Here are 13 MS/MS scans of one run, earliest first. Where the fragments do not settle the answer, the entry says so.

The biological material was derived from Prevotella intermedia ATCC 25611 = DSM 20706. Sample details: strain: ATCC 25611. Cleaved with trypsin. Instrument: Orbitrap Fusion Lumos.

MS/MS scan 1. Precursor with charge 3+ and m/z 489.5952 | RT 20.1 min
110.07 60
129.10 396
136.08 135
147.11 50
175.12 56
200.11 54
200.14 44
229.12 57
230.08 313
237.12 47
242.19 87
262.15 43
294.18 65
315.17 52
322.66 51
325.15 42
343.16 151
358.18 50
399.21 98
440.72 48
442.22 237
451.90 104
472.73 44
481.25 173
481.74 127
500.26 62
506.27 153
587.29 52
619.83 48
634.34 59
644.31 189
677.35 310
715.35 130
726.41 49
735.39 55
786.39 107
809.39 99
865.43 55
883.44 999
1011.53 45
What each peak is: 175.12: y1 +R | 262.15: y2 +S | 399.21: y3 +H | 200.11: y3^2 | 500.26: y4 +T | 587.29: y5 +S | 644.31: y6 +G | 322.66: y6^2 | 715.35: y7 +A | 358.18: y7^2 | 786.39: y8 +A | 883.44: y9 +P | 442.22: y9^2 | 1011.53: y10 +K | 506.27: y10^2 | 619.83: y12^2 +NL | 677.35: y13^2 +N(deam) | 451.90: y13^3 | 229.12: b2 +LN(deam) | 343.16: b3 +N | 865.43: y9-H2O | 325.15: b3-H2O | 315.17: a3 | 230.08: internal N(deam)N | 242.19: internal LK | 110.07: imm(H)
Hits:
- LN(deam)NLKPAAGSTHSR - 99%
PTMs: deamidation on N2; Mass error: +0.0 ppm; Bonds covered: 13 of 13; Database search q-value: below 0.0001

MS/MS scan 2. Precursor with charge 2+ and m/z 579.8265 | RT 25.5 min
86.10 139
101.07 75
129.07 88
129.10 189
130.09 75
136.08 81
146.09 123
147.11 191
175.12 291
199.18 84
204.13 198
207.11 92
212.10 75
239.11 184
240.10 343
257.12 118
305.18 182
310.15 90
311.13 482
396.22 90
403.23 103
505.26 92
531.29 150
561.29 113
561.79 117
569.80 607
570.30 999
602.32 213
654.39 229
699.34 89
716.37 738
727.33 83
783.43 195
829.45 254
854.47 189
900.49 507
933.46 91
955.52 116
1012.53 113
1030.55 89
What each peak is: 147.11: y1 +K | 204.13: y2 +G | 305.18: y3 +T | 505.26: y5 +EA | 654.39: b6 | 783.43: b7 +E | 854.47: b8 +A | 955.52: b9 +T | 1012.53: b10 +G | 129.10: y1-H2O | 130.09: y1-NH3 | 86.10: imm(L/I)
Hits:
- RGVIIDEATGK - 99%
PTMs: none; Mass error: -1.7 ppm; Bonds covered: 5 of 10; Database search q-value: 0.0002

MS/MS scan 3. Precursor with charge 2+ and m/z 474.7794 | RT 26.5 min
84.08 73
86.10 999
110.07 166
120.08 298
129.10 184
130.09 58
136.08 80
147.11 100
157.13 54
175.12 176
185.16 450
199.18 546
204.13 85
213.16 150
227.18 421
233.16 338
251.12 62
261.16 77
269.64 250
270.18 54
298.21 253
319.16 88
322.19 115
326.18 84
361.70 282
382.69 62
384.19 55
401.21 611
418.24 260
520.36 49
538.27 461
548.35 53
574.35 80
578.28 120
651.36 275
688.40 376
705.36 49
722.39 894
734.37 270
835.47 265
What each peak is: 147.11: y1 +K | 574.35: y5 | 688.40: y6 +N | 129.10: y1-H2O | 130.09: y1-NH3 | 84.08: imm(K-NH3) | 86.10: imm(L/I)
Hits:
- KENGEKLK as its M+3 isotope - 40%
- LFNADKLK - 30%
More than one peptide fits the precursor and some of the fragments.

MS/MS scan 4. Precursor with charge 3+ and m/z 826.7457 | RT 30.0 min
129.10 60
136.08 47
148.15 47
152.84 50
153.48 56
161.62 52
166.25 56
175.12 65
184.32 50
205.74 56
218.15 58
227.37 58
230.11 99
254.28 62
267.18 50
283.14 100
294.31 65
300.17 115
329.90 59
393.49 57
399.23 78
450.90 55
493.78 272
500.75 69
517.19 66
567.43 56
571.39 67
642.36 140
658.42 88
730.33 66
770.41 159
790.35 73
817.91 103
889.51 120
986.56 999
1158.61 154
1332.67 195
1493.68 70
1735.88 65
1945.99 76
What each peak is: 175.12: y1 +R | 571.39: y5 | 658.42: y6 +S | 889.51: y9 +GSS | 986.56: y10 +P | 493.78: y10^2 | 1158.61: y12 +GD | 1332.67: y14 +SS | 300.17: b2 +NK(cam) | 399.23: b3 +V | 642.36: b6 +SGV | 770.41: b7 +Q | 283.14: b2-NH3 | 500.75: b9-H2O^2 | 230.11: internal TQ
Hits:
- NK(cam)VSGVQM(ox)TQSSGDPGSSSGILIR - 20%
- (cam)-NKVSGVQM(ox)TQSSGDPGSSSGILIR - 15%
Too few site-determining ions to place the modification firmly.

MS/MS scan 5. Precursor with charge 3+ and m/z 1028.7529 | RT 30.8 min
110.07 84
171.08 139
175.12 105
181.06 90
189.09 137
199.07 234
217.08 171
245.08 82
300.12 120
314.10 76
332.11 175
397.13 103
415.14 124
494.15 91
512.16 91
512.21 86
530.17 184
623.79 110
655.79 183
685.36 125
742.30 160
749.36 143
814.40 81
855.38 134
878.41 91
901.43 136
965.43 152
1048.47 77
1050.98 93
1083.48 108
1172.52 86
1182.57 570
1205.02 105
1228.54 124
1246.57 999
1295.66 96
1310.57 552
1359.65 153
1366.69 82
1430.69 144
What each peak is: 175.12: y1 +R | 1310.57: y11 | 655.79: y11^2 | 217.08: b2 +ES | 901.43: y16-H2O^2 | 199.07: b2-H2O | 300.12: b3-H2O | 415.14: b4-H2O | 530.17: b5-H2O | 189.09: a2 | 314.10: internal TDD-H2O | 332.11: internal TDD | 110.07: imm(H)
Hits:
- ESTDDENETEDTSHALPAMS(ph)EGQILER - 50%

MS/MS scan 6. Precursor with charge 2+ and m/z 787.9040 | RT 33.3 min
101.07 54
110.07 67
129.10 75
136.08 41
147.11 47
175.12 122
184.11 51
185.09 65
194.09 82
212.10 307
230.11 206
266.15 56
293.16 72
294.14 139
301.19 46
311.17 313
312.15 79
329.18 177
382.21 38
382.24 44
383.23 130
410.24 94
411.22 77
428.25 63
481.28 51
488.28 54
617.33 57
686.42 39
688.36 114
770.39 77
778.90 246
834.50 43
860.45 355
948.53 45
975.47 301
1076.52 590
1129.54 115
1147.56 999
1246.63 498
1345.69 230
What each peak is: 175.12: y1 +R | 488.28: y4 +E(me)VA | 617.33: y5 +E | 688.36: y6 +A | 860.45: y8 +AT | 975.47: y9 +D | 1076.52: y10 +T | 1147.56: y11 +A | 1246.63: y12 +V | 1345.69: y13 +V | 230.11: b2 +QT | 329.18: b3 +V | 428.25: b4 +V | 1129.54: y11-H2O | 212.10: b2-H2O | 311.17: b3-H2O | 312.15: b3-NH3 | 410.24: b4-H2O | 411.22: b4-NH3 | 481.28: b5-H2O | 101.07: a1 | 301.19: a3 | 778.90: precursor-H2O^2
Hits:
- QTVVATDATAEE(me)VAR - 80%

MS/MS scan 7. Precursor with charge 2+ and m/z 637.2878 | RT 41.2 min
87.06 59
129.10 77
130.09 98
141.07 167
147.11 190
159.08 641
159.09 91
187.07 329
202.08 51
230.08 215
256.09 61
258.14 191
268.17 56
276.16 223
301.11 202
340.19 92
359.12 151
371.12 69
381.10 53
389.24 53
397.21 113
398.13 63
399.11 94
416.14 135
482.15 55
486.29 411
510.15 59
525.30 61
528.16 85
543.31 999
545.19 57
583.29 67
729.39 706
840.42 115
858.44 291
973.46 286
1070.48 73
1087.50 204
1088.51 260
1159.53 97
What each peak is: 147.11: y1 +K | 276.16: y2 +E | 389.24: y3 +L | 486.29: y4 +P | 543.31: y5 +G | 729.39: y6 +W | 858.44: y7 +E | 973.46: y8 +D | 1087.50: y9 +N | 187.07: b2 +N(deam)A | 301.11: b3 +N | 416.14: b4 +D | 545.19: b5 +E | 129.10: y1-H2O | 130.09: y1-NH3 | 258.14: y2-H2O | 525.30: y5-H2O | 840.42: y7-H2O | 1070.48: y9-NH3 | 398.13: b4-H2O | 399.11: b4-NH3 | 528.16: b5-NH3 | 159.08: a2 | 202.08: internal ND-CO | 230.08: internal ND | 268.17: internal GPL | 340.19: internal PLE | 359.12: internal NDE | 397.21: internal GPLE | 87.06: imm(N) | 159.09: imm(W) | 1088.51: y9 iso1
Hits:
- N(deam)ANDEWGPLEK - 95%
PTMs: deamidation on N1; Mass error: -0.9 ppm; Bonds covered: 9 of 10; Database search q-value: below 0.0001

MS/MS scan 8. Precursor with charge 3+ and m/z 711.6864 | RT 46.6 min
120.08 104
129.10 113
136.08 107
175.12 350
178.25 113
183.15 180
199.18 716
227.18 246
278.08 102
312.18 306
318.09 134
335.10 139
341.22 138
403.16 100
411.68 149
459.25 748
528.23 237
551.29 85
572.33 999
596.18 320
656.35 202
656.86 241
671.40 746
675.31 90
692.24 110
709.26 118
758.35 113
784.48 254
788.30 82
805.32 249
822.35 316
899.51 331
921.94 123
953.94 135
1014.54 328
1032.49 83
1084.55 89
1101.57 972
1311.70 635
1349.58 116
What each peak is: 175.12: y1 +R | 312.18: y2 +H | 459.25: y3 +F | 572.33: y4 +I | 671.40: y5 +V | 784.48: y6 +L | 899.51: y7 +D | 1014.54: y8 +D | 1101.57: y9 +S | 551.29: y9^2 | 1311.70: y11 +PL | 656.35: y11^2 | 953.94: y16^2 | 227.18: b2 +LL | 341.22: b3 +N | 822.35: b7 | 1032.49: b9 +PL | 1349.58: b12 +SDD | 921.94: y16-CH4SO^2 | 758.35: b7-CH4SO | 805.32: b7-NH3 | 199.18: a2 | 278.08: internal NM(diox) | 318.09: internal SDD | 335.10: internal GNM(diox) | 528.23: internal PLSDD | 120.08: imm(F) | 656.86: y11^2 iso1
Hits:
- LLNM(ox)GNM(diox)PLSDDLVIFHR - 90%
PTMs: oxidation on M4 and dioxidation on M7; Mass error: -1.0 ppm; Bonds covered: 12 of 17; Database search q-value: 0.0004

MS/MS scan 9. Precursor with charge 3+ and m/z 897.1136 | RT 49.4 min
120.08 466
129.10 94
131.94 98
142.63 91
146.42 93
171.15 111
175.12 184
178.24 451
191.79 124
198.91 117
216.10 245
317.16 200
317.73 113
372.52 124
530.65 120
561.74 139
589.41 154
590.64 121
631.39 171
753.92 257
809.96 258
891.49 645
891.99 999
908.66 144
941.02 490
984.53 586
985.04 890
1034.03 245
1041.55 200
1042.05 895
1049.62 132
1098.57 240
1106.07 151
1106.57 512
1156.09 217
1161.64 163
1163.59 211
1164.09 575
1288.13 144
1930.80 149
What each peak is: 175.12: y1 +R | 631.39: y5 | 1049.62: y8 +VYR | 809.96: y13^2 | 891.49: y14^2 +Y | 941.02: y15^2 +V | 984.53: y16^2 +S | 1042.05: y17^2 +N(deam) | 1106.57: y18^2 +E | 1164.09: y19^2 +D | 1288.13: y21^2 +TF | 216.10: b3 +GGT | 1161.64: y9-NH3 | 120.08: imm(F) | 891.99: y14^2 iso1 | 985.04: y16^2 iso1
Hits:
- GGTFDEN(deam)SVYINNVEVYRPFLVR - 95%
PTMs: deamidation on N7; Mass error: +0.2 ppm; Bonds covered: 12 of 22; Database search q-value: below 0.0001

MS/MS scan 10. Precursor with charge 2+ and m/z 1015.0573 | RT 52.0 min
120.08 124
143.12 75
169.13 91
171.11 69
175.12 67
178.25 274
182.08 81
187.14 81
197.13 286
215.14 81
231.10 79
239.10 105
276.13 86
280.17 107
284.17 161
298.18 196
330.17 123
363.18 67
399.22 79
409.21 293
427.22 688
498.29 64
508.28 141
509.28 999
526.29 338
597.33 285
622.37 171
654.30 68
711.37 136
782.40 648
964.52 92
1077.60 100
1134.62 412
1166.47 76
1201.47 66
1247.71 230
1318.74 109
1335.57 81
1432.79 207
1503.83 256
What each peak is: 284.17: y2 +HK | 509.28: y4 +PQ | 622.37: y5 +L | 964.52: y8 +ENV | 1077.60: y9 +L | 1134.62: y10 +G | 1247.71: y11 +I | 1318.74: y12 +A | 1432.79: y13 +N | 1503.83: y14 +A | 197.13: b2 +(+26)-VA | 298.18: b3 +T | 427.22: b4 +E | 526.29: b5 +V | 597.33: b6 +A | 711.37: b7 +N | 782.40: b8 +A | 280.17: b3-H2O | 409.21: b4-H2O | 508.28: b5-H2O | 169.13: a2 | 399.22: a4 | 498.29: a5 | 143.12: internal VA-CO | 171.11: internal VA | 231.10: internal TE | 330.17: internal TEV | 363.18: internal PQH
Hits:
- (+26)-VATEVANAIGLENVLPQHK - 90%
PTMs: an acetaldehyde adduct on the N-terminus; Mass error: -0.2 ppm; Bonds covered: 13 of 18; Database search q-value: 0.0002

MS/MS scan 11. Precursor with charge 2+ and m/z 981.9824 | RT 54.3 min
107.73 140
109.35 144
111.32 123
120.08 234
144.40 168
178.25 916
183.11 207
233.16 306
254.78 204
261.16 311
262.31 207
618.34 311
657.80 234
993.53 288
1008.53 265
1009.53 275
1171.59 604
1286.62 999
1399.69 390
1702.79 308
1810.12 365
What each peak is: 618.34: y5 | 1008.53: y8 +QYV | 1171.59: y9 +Y | 1286.62: y10 +N(deam) | 1399.69: y11 +I | 1702.79: y14 +SSE | 261.16: b2 +IF | 233.16: a2 | 120.08: imm(F) | 1009.53: y8 iso1
Hits:
- IFSSEIN(deam)YQYVGSWLR - 90%
PTMs: deamidation on N7; Mass error: -1.1 ppm; Bonds covered: 6 of 15; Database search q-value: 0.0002

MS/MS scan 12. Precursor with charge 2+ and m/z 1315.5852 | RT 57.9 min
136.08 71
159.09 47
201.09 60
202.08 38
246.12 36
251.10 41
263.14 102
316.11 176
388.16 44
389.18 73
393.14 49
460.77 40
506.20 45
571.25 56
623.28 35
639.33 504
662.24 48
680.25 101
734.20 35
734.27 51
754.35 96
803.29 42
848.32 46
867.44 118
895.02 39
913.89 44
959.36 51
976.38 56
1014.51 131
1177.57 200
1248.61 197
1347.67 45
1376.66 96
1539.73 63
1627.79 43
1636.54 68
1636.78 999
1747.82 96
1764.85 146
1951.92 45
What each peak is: 263.14: y2 +PF | 639.33: y5 +GRY | 754.35: y6 +D | 867.44: y7 +L | 1014.51: y8 +F | 1177.57: y9 +Y | 1248.61: y10 +A | 1376.66: y11 +Q | 1539.73: y12 +Y | 1636.78: y13 +P | 1764.85: y14 +Q | 201.09: b2 +AE | 316.11: b3 +D | 680.25: b6 +YNS | 1747.82: y14-NH3 | 662.24: b6-H2O | 848.32: b7-H2O | 976.38: b8-H2O | 202.08: internal NS | 388.16: internal NSW | 389.18: internal QPY | 393.14: internal DYN | 136.08: imm(Y) | 159.09: imm(W)
Hits:
- AEDYNSWQPYQAYFLDGRYPF - 99%
PTMs: none; Mass error: +0.3 ppm; Bonds covered: 14 of 20; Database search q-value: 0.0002

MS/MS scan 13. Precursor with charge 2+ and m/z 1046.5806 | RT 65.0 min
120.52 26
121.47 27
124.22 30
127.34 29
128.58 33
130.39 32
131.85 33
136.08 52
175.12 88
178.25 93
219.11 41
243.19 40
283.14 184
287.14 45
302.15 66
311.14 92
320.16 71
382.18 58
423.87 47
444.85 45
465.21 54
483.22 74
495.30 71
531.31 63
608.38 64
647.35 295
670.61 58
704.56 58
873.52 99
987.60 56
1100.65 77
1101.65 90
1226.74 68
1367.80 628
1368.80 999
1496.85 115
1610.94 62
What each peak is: 175.12: y1 +R | 647.35: y5 | 873.52: y7 +II | 1100.65: y9 +NI | 1367.80: y12 +PGI | 1496.85: y13 +Q(deam) | 311.14: b2 +YF | 382.18: b3 +A | 483.22: b4 +T | 465.21: b4-H2O | 283.14: a2 | 219.11: internal FA | 302.15: internal FAT-H2O | 320.16: internal FAT | 495.30: internal PGINI | 608.38: internal PGINII | 136.08: imm(Y) | 1101.65: y9 iso1 | 1368.80: y12 iso1
Hits:
- YFATLQ(deam)PGINIIIPFIDR - 80%
- YFATLQPGINIIIPFIDR as its M+1 isotope - 10%